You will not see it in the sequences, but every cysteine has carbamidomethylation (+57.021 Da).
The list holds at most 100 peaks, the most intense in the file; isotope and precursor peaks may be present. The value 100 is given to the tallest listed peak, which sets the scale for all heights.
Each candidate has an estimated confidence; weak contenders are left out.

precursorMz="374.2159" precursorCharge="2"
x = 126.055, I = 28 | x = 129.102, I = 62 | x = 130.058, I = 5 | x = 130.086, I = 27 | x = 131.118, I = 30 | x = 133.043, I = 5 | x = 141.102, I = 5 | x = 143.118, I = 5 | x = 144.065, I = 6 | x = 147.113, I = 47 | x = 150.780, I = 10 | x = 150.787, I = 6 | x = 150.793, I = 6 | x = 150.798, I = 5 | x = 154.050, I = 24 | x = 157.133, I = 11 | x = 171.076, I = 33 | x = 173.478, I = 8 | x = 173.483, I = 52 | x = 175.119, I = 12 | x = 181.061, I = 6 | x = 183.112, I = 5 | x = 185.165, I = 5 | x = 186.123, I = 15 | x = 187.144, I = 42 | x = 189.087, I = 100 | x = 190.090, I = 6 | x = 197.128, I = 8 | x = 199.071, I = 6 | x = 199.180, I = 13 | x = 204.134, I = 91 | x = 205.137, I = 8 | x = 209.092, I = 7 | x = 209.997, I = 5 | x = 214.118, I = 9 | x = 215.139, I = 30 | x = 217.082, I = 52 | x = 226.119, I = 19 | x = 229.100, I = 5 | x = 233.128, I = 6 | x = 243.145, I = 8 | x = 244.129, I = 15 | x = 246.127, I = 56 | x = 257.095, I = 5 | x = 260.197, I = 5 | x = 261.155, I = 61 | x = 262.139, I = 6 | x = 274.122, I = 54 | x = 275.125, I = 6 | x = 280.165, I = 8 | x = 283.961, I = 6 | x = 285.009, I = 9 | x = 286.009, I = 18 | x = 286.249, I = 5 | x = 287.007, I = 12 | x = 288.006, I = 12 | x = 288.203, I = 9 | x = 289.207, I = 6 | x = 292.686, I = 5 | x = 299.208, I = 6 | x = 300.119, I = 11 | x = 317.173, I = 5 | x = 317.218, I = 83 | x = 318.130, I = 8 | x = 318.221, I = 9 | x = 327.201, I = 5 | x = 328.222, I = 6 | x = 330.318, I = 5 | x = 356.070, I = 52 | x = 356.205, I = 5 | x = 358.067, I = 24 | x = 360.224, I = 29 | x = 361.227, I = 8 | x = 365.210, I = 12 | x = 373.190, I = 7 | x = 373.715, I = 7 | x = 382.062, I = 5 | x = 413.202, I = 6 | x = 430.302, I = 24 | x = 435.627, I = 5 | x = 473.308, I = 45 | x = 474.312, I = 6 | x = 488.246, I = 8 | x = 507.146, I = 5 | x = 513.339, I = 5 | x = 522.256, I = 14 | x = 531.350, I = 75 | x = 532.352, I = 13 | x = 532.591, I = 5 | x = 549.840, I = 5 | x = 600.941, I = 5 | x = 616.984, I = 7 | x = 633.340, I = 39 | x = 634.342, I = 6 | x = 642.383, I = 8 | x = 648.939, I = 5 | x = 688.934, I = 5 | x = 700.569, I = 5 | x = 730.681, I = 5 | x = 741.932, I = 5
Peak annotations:
189.087 a2
204.134 y2
317.218 y3
531.350 y5
129.102 y1-18
217.082 b2
147.113 y1
130.086 y1-17
430.302 y4
186.123 y2-18
532.352 y5 iso1
365.210 p-18^2
300.119 b3-18
318.221 y3 iso1
318.130 b3
205.137 y2 iso1
642.383 y6-18
413.202 b4-18
299.208 y3-18
199.071 b2-18
328.222 int(TLL)
190.090 a2 iso1
513.339 y5-18
Sequences that fit:
1. SETLLGK	98%
Modified residues: none; Formula: C32H58N8O12; Share of listed intensity explained: 39%; Bonds covered: 5 of 6; From protein: NADP-dependent oxidoreductase domain-containing protein (CHLRE_14g630400v5, A0A2K3CYM5); Position in protein: 71-77; Taxon: Chlamydomonas reinhardtii; Measured neutral mass: 746.417 Da

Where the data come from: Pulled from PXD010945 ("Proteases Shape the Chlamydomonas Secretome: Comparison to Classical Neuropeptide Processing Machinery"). Organism(s): Chlamydomonas reinhardtii. Recorded for this sample: material: soluble secretome of mating gametes; extract: SDS-PAGE gel slice, tryptic digest. Protease used: trypsin. Fragment spectra were generated by HCD and measured on Orbitrap Fusion.